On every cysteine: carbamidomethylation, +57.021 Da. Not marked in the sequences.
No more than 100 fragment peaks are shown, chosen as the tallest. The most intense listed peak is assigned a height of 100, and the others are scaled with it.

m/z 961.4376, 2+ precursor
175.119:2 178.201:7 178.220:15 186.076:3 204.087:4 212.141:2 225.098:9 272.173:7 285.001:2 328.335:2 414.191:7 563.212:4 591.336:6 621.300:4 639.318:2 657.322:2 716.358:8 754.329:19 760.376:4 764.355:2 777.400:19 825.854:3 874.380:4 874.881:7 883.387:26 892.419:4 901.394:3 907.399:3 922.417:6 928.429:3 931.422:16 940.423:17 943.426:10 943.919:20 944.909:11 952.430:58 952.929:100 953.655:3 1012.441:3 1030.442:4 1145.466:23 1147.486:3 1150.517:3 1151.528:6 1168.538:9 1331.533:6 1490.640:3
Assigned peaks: 175.119 [y1], 272.173 [y2], 414.191 [b3], 591.336 [y4], 754.329 [b6], 760.376 [y6-NH3], 777.400 [y6], 825.854 [b13++], 874.380 [b14++], 874.881 [b14++ iso1], 883.387 [b7-H2O], 892.419 [y7], 901.394 [b7], 952.430 [precursor-H2O++], 952.929 [precursor-NH3++], 1012.441 [b8-H2O], 1030.442 [b8], 1145.466 [b9], 1168.538 [y9], 1331.533 [b11]
Peptide matches: {"CPRPQDFEN(deam)GEYRPR": 0.99}
Modifications: deamidation on N9; Bond coverage: 8 of 14; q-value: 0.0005; Residues whose order the peaks leave open: C1-R3, P4-D6, G10-E11, Y12-R13

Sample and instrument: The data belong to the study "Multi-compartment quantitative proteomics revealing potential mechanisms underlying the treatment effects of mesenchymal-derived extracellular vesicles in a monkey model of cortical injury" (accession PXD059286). The sample was obtained from Macaca mulatta. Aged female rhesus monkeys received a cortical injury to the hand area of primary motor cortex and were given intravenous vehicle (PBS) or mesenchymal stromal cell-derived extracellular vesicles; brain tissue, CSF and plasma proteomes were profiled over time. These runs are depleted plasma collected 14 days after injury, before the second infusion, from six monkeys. Proteins were cut into peptides with trypsin. Acquired on Orbitrap Fusion Lumos with HCD.